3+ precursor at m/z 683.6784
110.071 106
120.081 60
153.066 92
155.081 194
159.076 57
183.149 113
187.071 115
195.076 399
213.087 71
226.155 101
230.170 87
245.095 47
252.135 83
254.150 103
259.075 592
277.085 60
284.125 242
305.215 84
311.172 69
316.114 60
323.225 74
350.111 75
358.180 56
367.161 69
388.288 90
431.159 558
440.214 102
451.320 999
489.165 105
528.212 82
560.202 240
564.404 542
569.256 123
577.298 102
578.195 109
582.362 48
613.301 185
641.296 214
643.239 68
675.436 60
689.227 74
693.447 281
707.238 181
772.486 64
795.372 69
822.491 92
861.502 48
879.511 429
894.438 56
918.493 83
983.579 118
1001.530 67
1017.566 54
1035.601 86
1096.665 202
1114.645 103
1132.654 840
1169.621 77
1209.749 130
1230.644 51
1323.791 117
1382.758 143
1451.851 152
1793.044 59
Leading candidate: (+42.01)-SM(+15.99)PDAM(+15.99)PLPGVGEELK(+304.21) (0.99)
Formula: C82[13C]7H146N18[15N]2O30S2 | Bonds covered: 11 of 15 | Protein's organism: Rattus norvegicus | Observed mass: 2048.013 Da | Order not fixed by the main ion series: S1-M2, P3-D4, P7-L8, G10-V11
Fragment ions:
155.081 → internal PG
159.076 → internal DA-CO
187.071 → internal DA
213.087 → b2-CH4SO
245.095 → internal M(+15.99)P
254.150 → internal PGV
259.075 → b2-H2O
277.085 → b2
284.125 → internal PDA
305.215 → whole tag
311.172 → internal PGVG
316.114 → internal GEE
358.180 → internal M(+15.99)PL
431.159 → internal M(+15.99)PDA
440.214 → internal PGVGE
451.320 → y1
489.165 → b4
528.212 → internal PDAM(+15.99)P
560.202 → b5
564.404 → y2
569.256 → internal PGVGEE
641.296 → internal PDAM(+15.99)PL
643.239 → b6-CH4SO
675.436 → y3-H2O
689.227 → b6-H2O
693.447 → y3
707.238 → b6
822.491 → y4
861.502 → y5-H2O
879.511 → y5
1035.601 → y7
1114.645 → y8-H2O
1132.654 → y8

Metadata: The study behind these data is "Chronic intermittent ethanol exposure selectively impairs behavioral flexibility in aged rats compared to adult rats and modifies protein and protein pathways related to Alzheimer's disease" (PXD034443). Biological source: Rattus norvegicus. Conditions of this sample: material: hippocampus; time: young adult (8 weeks old at start); tmt mix: ethanol gavage and water gavage rats; fraction: 9. Enzymatic digestion was performed using trypsin. The experiment used Q Exactive HF as its mass spectrometer.